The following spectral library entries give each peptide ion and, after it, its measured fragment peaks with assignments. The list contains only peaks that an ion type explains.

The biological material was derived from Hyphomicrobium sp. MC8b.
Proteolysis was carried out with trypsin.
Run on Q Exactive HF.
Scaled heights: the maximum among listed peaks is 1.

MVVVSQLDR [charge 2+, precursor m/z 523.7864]
84.045(0.07) imm(Q-NH3); 86.097(0.70) imm(L/I); 101.071(0.07) imm(Q); 104.053(0.30) imm(M); 112.087(0.10) imm(R-NH3)
157.109(0.03) y1-H2O; 171.149(0.20) VV-CO internal; 175.119(0.66) y1; 199.145(0.11) VV internal; 203.121(1.00) a2
216.098(0.13) SQ internal; 231.116(0.45) b2; 273.117(0.05) y2-NH3; 290.145(0.05) y2; 330.186(0.09) b3
386.203(0.03) y3-NH3; 403.234(0.03) y3; 531.295(0.03) y4; 618.319(0.37) y5; 717.388(0.34) y6
798.443(0.02) y7-H2O; 799.418(0.08) y7-NH3; 816.456(0.44) y7; 915.518(0.07) y8
Confidence: 99%

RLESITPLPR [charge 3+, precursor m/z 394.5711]
84.045(0.02) imm(E-H2O); 86.097(0.57) imm(L/I); 102.055(0.02) imm(E); 112.087(0.11) imm(R-NH3); 157.108(0.05) y1-H2O
158.092(0.07) y1-NH3; 175.119(0.33) y1; 183.149(0.24) PL-CO internal; 201.123(0.02) SI internal; 211.143(0.14) PL internal
241.658(0.18) y4^2; 242.197(0.02) a2; 253.165(0.02) b2-NH3; 254.161(0.02) y2-H2O; 255.145(0.44) y2-NH3
270.194(0.07) b2; 272.171(0.54) y2; 350.703(0.04) b6^2; 371.241(0.08) a3; 382.208(0.02) b3-NH3
385.256(0.12) y3; 399.235(0.21) b3; 458.271(0.20) a4; 468.256(0.19) b4-H2O; 482.308(1.00) y4
486.267(0.63) b4; 571.356(0.53) a5; 583.355(0.06) y5; 599.351(0.26) b5; 682.388(0.02) b6-H2O
Confidence: 99%

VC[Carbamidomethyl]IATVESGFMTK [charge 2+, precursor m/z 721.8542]
104.053(0.17) imm(M); 120.081(0.07) imm(F); 129.102(0.24) y1-H2O; 130.086(0.03) y1-NH3; 133.043(0.10) imm(C(cam))
147.112(0.15) y1; 173.129(0.06) TV-CO internal; 183.113(0.06) TV-H2O internal; 185.128(0.03) IA internal; 201.123(0.03) TV internal
230.149(0.03) y2-H2O; 232.111(0.25) a2; 246.127(0.33) C[Carbamidomethyl]I-CO internal; 248.160(0.20) y2; 260.106(1.00) b2
274.121(0.10) C[Carbamidomethyl]I internal; 292.129(0.07) SGF internal; 345.158(0.09) C[Carbamidomethyl]IA internal; 373.191(0.15) b3; 379.201(0.19) y3
421.171(0.02) ESGF internal; 527.263(0.02) b5-H2O; 670.325(0.21) y6; 781.352(0.08) y7-H2O; 799.365(0.23) y7
898.434(0.12) y8; 899.423(0.03) b9-H2O; 999.482(0.20) y9; 1052.507(0.06) y10-H2O; 1070.517(0.31) y10
1165.591(0.07) y11-H2O; 1166.575(0.03) y11-NH3; 1183.599(0.16) y11
Confidence: 99%

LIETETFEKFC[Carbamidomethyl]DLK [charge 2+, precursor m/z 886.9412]
129.102(0.52) y1-H2O; 130.086(0.17) y1-NH3; 147.113(0.36) y1; 199.180(1.00) a2; 213.086(0.27) ET-H2O internal
215.138(0.09) IE-CO internal; 227.175(0.46) b2; 231.096(0.09) ET internal; 242.185(0.08) y2-H2O; 243.132(0.06) IE internal
260.196(0.42) y2; 356.218(0.10) b3; 535.256(0.07) y4; 664.307(0.08) y5-H2O; 682.318(0.27) y5
810.411(0.32) y6; 939.453(0.25) y7; 1086.512(0.12) y8; 1187.568(0.28) y9; 1417.659(0.08) y11
1418.654(0.09) y11 isotope; 1546.702(0.11) y12
Confidence: 99%

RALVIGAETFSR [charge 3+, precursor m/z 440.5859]
101.071(0.37) GA-CO internal; 102.055(0.27) imm(E); 112.087(0.18) imm(R-NH3); 120.081(1.00) imm(F); 129.066(0.17) GA internal
157.109(0.07) y1-H2O; 158.093(0.23) y1-NH3; 175.119(0.50) y1; 185.164(0.39) LV-CO internal; 201.087(0.07) AE internal
213.161(0.07) LV internal; 228.145(0.05) b2; 235.107(0.07) FS internal; 245.124(0.20) y2-NH3; 262.151(0.29) y2
313.235(0.16) a3; 324.200(0.07) b3-NH3; 341.229(0.45) b3; 391.209(0.06) y3-H2O; 409.220(0.23) y3
423.271(0.06) b4-NH3; 510.266(0.40) y4; 525.389(0.24) a5; 553.380(0.10) b5; 610.405(0.53) b6
621.301(0.17) y5-H2O; 639.309(0.25) y5; 653.450(0.18) a7; 681.442(0.07) b7; 749.364(0.15) y7-H2O
767.370(0.40) y7
Confidence: 99%

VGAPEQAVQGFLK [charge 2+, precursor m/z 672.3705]
101.071(0.15) imm(Q); 120.081(0.28) imm(F); 129.102(0.42) a2; 130.086(0.21) y1-NH3; 141.102(0.07) AP-CO internal
147.113(0.40) y1; 157.097(1.00) b2; 169.097(0.14) AP internal; 186.087(0.05) QG internal; 199.108(0.75) PE-CO internal
227.103(0.78) PE internal; 228.134(0.18) b3; 258.107(0.05) EQ internal; 260.198(0.24) y2; 299.172(0.05) QAV internal
333.156(0.18) QGF internal; 355.161(0.58) PEQ internal; 407.264(0.07) y3; 426.196(0.25) APEQ internal; 446.239(0.05) QGFL internal
464.288(0.41) y4; 525.265(0.08) PEQAV internal; 550.295(0.06) y10-NH3^2; 558.808(0.25) y10^2; 575.323(0.24) y5-NH3
592.344(0.37) y5; 653.326(0.05) b7; 691.415(0.36) y6; 762.448(0.40) y7; 873.483(0.48) y8-NH3
890.503(0.40) y8; 1001.539(0.07) y9-H2O; 1019.552(0.48) y9; 1116.607(0.29) y10
Confidence: 99%